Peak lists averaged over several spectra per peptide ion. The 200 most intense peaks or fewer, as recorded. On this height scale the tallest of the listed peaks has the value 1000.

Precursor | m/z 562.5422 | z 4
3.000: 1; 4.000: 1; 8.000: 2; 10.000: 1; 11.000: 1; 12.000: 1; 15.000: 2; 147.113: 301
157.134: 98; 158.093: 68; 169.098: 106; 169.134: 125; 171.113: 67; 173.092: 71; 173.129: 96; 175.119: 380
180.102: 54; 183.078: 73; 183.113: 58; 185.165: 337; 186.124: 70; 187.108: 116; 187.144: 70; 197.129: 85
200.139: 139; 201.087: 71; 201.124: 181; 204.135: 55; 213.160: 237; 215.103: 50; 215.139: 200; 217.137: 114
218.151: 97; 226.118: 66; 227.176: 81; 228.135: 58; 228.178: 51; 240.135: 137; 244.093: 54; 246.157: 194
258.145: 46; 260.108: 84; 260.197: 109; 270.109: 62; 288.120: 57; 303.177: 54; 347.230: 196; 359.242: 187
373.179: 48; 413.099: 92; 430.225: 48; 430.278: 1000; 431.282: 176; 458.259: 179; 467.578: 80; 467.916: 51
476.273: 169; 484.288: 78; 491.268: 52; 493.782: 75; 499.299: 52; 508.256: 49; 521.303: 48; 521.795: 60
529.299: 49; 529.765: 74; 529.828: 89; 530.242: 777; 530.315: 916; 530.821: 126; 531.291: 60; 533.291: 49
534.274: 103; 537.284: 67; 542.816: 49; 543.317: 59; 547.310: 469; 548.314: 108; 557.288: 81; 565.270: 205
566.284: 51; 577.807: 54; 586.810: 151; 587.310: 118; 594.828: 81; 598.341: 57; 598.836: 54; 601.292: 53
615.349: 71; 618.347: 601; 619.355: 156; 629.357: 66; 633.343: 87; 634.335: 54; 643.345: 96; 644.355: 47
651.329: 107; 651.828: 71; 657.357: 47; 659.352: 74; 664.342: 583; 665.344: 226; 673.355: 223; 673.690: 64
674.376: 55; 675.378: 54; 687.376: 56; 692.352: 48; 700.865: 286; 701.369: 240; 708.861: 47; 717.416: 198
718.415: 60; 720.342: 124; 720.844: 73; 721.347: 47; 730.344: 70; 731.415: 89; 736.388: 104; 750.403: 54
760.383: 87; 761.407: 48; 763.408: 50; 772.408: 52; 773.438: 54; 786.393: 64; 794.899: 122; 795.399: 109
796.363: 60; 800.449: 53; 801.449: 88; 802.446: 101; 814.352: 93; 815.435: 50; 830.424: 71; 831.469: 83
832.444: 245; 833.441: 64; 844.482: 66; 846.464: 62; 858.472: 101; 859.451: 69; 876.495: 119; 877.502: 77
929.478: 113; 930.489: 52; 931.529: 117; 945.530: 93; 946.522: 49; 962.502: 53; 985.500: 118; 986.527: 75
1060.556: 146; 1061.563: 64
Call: VC[Carbamidomethyl]ALARC[Carbamidomethyl]VEKDIDVAAESLK, firm, 99%
Elemental formula: C94H163N27O32S2 | Cleavages seen: 13 of 19 | Source protein: 2-isopropylmalate synthase (leuA, P09151) | Position in protein: 70-89 | Order not shown by the fragments: V1-C2, A3-V8
Fragment assignments: 147.11 is y(1) | 260.11 is b(2) | 260.20 is y(2) | 270.11 is int(AES-H2O) | 288.12 is int(AES) | 347.23 is y(3) | 373.18 is int(EKD) | 458.26 is y(4)-H2O | 476.27 is y(4) | 529.30 is y(5)-H2O | 547.31 is y(5) | 548.31 is y(5) iso1 | 594.83 is y(11) 2+ | 618.35 is y(6) | 619.36 is y(6) iso1 | 659.35 is y(12) 2+ | 717.42 is y(7) | 718.42 is y(7) iso1 | 832.44 is y(8) | 833.44 is y(8) iso1 | 945.53 is y(9) | 946.52 is y(9) iso1 | 1060.56 is y(10) | 1061.56 is y(10) iso1

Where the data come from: The analysed material came from Escherichia coli. Fragmentation technique: HCD.